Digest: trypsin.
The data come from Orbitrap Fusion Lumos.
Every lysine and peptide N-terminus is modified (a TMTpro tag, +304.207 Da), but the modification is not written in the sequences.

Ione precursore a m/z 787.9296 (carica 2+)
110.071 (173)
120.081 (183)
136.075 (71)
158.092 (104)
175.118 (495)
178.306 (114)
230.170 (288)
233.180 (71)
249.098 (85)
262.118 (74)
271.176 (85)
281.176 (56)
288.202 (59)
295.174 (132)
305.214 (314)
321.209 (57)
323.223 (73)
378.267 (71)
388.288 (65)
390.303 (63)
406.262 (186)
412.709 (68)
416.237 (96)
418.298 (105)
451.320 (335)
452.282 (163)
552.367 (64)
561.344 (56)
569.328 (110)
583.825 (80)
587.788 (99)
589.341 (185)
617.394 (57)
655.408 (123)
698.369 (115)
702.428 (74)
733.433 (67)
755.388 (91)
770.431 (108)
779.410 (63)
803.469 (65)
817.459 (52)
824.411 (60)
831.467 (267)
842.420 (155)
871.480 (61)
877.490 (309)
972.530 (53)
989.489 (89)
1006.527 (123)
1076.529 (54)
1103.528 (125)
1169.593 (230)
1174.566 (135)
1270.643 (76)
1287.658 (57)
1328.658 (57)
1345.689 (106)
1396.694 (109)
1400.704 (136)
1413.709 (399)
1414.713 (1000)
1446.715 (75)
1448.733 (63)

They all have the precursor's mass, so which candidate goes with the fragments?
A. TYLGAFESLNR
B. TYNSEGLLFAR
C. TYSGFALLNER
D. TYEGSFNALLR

TYEGSFNALLR, labeled D.

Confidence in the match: 0.99
Peaks accounted for: 120.08 (immonium F), 136.08 (immonium Y), 158.09 (y1-NH3+), 175.12 (y1+), 271.18 (y2-NH3+), 288.20 (y2+), 305.21 (tag ion), 378.27 (a1+), 406.26 (b1+), 569.33 (b2+), 698.37 (b3+), 733.43 (y6+), 755.39 (b4+), 779.41 (precursor-NH3++), 824.41 (b5-H2O+), 842.42 (b5+), 877.49 (y8+), 989.49 (b6+), 1006.53 (y9+), 1103.53 (b7+), 1169.59 (y10+), 1174.57 (b8+), 1287.66 (b9+)